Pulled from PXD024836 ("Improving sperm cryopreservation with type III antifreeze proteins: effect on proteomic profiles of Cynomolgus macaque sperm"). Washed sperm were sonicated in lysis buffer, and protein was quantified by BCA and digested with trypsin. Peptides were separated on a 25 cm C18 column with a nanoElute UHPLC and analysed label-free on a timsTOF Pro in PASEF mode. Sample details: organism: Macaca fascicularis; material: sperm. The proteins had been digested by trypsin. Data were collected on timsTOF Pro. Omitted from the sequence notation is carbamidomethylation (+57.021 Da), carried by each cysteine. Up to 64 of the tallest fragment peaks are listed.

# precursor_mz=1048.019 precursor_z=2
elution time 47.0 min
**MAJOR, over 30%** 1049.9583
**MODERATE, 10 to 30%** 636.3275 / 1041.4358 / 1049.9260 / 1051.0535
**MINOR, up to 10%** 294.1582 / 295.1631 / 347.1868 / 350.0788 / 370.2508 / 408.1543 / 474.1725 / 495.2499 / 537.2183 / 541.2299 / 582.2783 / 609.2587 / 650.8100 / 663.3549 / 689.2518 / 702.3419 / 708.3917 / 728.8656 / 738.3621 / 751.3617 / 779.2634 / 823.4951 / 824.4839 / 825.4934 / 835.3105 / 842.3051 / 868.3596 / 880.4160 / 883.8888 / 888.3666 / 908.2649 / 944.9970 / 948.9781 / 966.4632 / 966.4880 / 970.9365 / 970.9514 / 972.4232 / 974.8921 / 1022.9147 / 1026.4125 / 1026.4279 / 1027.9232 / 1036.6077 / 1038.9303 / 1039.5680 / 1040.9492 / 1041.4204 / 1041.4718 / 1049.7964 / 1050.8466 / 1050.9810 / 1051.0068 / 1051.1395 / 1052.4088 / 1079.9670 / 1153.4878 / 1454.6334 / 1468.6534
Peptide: FQYDTLCESKPLAQGPLK (0.60)
Annotated peaks:
| m/z | ion |
|---|---|
| 823.4951 | y8 |
| 966.4632 | b17-NH3++ |